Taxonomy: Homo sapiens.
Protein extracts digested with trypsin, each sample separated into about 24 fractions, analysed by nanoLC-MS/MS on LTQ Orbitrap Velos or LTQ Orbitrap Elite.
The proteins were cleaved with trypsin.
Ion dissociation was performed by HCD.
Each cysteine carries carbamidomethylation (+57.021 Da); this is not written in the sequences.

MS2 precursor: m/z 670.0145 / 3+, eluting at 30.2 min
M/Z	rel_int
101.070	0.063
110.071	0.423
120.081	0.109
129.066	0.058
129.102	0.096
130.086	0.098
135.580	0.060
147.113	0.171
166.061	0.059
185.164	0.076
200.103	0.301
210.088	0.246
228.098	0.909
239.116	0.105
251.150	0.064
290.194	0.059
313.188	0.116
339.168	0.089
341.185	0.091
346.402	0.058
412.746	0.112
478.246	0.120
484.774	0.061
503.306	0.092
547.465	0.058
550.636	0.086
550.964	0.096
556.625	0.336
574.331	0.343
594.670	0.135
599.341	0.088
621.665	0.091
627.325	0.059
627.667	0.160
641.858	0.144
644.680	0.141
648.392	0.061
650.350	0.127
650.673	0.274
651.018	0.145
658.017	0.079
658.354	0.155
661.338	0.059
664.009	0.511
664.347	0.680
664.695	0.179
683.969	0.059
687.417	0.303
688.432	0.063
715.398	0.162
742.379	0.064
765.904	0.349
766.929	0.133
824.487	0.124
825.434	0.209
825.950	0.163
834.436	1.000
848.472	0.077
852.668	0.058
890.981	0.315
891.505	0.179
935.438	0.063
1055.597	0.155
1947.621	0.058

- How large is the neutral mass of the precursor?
  Mass (neutral) 2007.022 Da, computed as (m/z − 1.00728) × 3.

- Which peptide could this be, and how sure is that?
  (ac)-NAIHTFVQSGSHLAAREK (confidence 99%)

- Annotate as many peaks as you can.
  147.113 → y1
503.306 → y4
574.331 → y5
687.417 → y6
824.487 → y7
412.746 → y7²⁺
484.774 → y9²⁺
641.858 → y12²⁺
715.398 → y13²⁺
765.904 → y14²⁺
834.436 → y15²⁺
890.981 → y16²⁺
228.098 → b2
341.185 → b3
478.246 → b4
825.434 → b7
129.102 → y1-H2O
130.086 → y1-NH3
210.088 → b2-H2O
129.066 → a1
200.103 → a2
313.188 → a3
664.009 → precursor-H2O³⁺
664.347 → precursor-NH3³⁺
239.116 → internal HT
251.150 → internal IH
101.070 → imm Q
110.071 → imm H
120.081 → imm F

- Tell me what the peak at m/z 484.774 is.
  Identity of m/z 484.774: y9²⁺ - the last 9 residues (GSHLAAREK), charge 2+.

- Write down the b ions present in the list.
  b2, b3, b4 and b7.